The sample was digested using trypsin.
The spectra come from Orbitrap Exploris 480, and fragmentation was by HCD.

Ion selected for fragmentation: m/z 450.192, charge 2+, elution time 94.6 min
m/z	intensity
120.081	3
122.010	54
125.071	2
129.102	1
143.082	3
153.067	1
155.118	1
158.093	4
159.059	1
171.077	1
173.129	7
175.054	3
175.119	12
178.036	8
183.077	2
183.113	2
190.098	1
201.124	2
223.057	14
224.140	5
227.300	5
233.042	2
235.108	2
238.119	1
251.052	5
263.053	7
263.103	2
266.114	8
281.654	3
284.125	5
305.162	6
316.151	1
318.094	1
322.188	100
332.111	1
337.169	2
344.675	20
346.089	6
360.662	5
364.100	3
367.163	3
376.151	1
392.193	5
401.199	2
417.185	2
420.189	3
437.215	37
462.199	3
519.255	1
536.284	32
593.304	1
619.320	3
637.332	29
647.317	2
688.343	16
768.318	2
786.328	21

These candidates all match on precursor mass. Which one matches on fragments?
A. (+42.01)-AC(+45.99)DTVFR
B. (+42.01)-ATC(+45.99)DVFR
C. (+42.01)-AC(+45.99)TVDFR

Candidate C: (+42.01)-AC(+45.99)TVDFR.

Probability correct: 99%
Assignments: 120.081 = imm F; 158.093 = y1-NH3; 173.129 = int TV-CO; 175.119 = y1; 183.113 = int TV-H2O; 201.124 = int TV; 223.057 = int C(+45.99)T-CO; 233.042 = int C(+45.99)T-H2O; 235.108 = int DF-CO; 251.052 = int C(+45.99)T; 263.053 = b2; 263.103 = int DF; 305.162 = y2-NH3; 316.151 = int TVD; 322.188 = y2; 346.089 = b3-H2O; 364.100 = b3; 420.189 = y3-NH3; 437.215 = y3; 519.255 = y4-NH3; 536.284 = y4; 619.320 = y5-H2O; 637.332 = y5; 768.318 = y6-H2O; 786.328 = y6